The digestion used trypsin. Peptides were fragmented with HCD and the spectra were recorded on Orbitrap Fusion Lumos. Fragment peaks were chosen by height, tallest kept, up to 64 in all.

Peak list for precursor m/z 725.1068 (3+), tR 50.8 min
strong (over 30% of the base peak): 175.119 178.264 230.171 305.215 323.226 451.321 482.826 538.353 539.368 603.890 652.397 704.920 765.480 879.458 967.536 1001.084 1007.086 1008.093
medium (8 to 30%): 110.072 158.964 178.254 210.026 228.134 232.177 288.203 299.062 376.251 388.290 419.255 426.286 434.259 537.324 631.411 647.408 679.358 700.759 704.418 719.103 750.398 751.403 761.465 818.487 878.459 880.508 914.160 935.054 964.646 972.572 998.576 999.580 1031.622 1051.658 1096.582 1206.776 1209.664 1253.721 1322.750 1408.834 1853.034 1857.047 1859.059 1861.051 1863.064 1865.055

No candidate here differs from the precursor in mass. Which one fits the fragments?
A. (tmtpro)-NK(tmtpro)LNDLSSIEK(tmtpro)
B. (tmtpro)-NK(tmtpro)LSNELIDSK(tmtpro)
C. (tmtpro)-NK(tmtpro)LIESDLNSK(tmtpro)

C, sequence (tmtpro)-NK(tmtpro)LIESDLNSK(tmtpro). Per candidate, the matched b and y ions number 8 for A, 11 for B and 21 for C.

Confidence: 99%
Peaks accounted for:
mz,ion
451.321,y1
538.353,y2
652.397,y3
765.480,y4
880.508,y5
967.536,y6
1096.582,y7
1209.664,y8
1322.750,y9
419.255,b1
426.286,b2++
964.646,b3
482.826,b3++
539.368,b4++
1206.776,b5
603.890,b5++
647.408,b6++
1408.834,b7
704.920,b7++
761.465,b8++
818.487,b9++
719.103,precursor-H2O+++
228.134,internal-LN
305.215,intact tag